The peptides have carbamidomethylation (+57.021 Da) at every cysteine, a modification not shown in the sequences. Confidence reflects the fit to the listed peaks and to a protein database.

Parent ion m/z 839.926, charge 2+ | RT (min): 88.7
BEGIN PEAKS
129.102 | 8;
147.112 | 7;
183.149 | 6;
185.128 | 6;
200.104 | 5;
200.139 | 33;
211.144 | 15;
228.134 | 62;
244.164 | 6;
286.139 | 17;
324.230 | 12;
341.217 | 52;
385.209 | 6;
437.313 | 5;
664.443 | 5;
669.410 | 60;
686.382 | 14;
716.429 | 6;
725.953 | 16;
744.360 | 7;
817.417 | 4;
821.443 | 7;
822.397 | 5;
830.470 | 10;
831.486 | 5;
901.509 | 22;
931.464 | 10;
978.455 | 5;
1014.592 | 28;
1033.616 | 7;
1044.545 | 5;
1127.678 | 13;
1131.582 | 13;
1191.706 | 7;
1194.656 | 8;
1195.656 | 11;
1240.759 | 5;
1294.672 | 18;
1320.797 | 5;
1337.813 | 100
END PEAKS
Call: DGIVYSINMPLGSGQK
Match confidence: 0.90
Next best: none in contention
Modified residues: none
Molecular formula: C73H119N19O24S
Calculated mass: 1677.8396 Da
Explained intensity: 13%
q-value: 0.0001
Precursor neutral mass: 1677.837 Da
Labelled peaks: 129.10 y_1-H2O+, 147.11 y_1+, 286.14 b_3+, 385.21 b_4+, 686.38 y_7+, 817.42 y_8+, 931.46 y_9+, 1044.55 y_10+, 1131.58 y_11+
Probable second peptide in the scan: NLLPLIIANGGVDKIK [z=2] - 228.13 b_2+, 341.22 b_3+, 716.43 y_7+, 830.47 y_8+, 901.51 y_9+, 1014.59 y_10+, 1127.68 y_11+, 1240.76 y_12+, 1337.81 y_13+

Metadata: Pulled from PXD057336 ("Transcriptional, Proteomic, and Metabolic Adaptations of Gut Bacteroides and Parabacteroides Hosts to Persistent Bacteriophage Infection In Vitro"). Protein digestion was performed with trypsin. Data were collected with HCD fragmentation on Orbitrap Exploris 480.